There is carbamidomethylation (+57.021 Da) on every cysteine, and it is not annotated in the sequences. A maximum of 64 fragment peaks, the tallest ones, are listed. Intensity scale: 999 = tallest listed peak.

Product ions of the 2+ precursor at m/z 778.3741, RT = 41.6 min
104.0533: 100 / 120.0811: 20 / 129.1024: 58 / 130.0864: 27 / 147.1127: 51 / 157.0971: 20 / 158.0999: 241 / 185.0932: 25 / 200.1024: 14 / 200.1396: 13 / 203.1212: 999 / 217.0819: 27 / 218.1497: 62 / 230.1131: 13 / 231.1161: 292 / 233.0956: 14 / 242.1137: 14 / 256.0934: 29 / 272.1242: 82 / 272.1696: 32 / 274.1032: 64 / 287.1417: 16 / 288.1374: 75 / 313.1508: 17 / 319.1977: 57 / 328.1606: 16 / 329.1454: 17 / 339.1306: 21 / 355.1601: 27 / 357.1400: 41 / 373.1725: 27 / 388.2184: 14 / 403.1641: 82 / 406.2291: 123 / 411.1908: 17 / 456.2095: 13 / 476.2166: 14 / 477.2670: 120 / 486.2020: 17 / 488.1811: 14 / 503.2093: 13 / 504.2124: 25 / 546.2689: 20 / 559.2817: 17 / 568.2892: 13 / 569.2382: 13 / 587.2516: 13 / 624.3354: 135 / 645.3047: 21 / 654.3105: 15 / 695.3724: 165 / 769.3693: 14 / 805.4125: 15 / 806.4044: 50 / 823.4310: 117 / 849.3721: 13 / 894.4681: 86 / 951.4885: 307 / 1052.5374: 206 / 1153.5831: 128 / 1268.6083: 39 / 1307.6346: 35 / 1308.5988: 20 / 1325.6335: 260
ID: MVGDTTGAQAFASTAK - very strong
Precursor error: -0.7 ppm | Bond coverage: 14 of 15 | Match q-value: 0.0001 | Neutral mass: 1554.734 Da | Residues whose order the peaks leave open: M1-V2
Fragment ions: {"imm. M": 104.0533, "imm. F": 120.0811, "y1-H2O": 129.1024, "y1-NH3": 130.0864, "y1": 147.1127, "internal VG": 157.0971, "internal AQ": 200.1024, "y2-H2O": 200.1396, "a2": 203.1212, "internal DT": 217.0819, "y2": 218.1497, "internal TGA": 230.1131, "b2": 231.1161, "internal GDT-H2O": 256.0934, "internal VGD": 272.1242, "internal GDT": 274.1032, "b3": 288.1374, "y3": 319.1977, "internal GAQA": 328.1606, "internal VGDT": 373.1725, "y4-H2O": 388.2184, "b4": 403.1641, "y4": 406.2291, "a5": 476.2166, "y5": 477.2670, "b5-H2O": 486.2020, "b5": 504.2124, "y12-H2O++": 568.2892, "b6-H2O": 587.2516, "y6": 624.3354, "y14-H2O++": 654.3105, "y7": 695.3724, "p-H2O++": 769.3693, "y8-H2O": 805.4125, "y8-NH3": 806.4044, "y8": 823.4310, "y9": 894.4681, "y10": 951.4885, "y11": 1052.5374, "y12": 1153.5831, "y13": 1268.6083, "y14-NH3": 1308.5988, "y14": 1325.6335}

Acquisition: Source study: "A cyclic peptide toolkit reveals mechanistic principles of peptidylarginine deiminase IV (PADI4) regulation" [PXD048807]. Sample species: Mus musculus. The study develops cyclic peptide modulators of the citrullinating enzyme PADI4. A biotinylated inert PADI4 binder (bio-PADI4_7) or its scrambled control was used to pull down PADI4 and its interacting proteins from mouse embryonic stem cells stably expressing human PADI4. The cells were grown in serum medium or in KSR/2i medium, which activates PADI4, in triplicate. The enzyme used for digestion was trypsin. The spectra come from Q Exactive, and fragmentation was by HCD.